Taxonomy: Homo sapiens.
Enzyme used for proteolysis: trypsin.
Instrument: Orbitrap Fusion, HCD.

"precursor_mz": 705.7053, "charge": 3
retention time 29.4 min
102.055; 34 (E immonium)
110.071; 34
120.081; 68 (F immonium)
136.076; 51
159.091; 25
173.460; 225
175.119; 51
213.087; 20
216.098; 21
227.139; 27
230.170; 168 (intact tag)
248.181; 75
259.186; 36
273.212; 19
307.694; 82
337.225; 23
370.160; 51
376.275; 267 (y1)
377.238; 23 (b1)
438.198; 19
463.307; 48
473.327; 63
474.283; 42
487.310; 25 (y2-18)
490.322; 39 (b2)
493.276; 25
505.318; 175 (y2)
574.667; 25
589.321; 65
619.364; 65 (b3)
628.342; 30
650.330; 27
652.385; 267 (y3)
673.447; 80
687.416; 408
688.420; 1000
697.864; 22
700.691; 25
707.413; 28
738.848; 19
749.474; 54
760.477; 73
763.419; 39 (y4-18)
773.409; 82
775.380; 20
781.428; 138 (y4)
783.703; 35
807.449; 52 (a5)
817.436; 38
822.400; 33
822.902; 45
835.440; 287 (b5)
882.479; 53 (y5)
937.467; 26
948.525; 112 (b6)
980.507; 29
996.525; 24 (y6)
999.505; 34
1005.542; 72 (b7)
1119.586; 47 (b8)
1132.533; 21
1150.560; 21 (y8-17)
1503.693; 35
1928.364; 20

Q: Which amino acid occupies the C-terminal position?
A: Residue: lysine (K).

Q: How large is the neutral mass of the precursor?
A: 2114.094 Da [(m/z − 1.00728) × 3].

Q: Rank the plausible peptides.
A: [TMT6plex]-FLESEIGNNTEFEK[TMT6plex] [0.99]

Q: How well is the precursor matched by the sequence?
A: The deviation from the calculated m/z of 705.7052 is +0.2 ppm.

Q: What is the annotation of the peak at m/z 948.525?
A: Identity of m/z 948.525: b6 - the first 6 residues (FLESEI), charge 1+.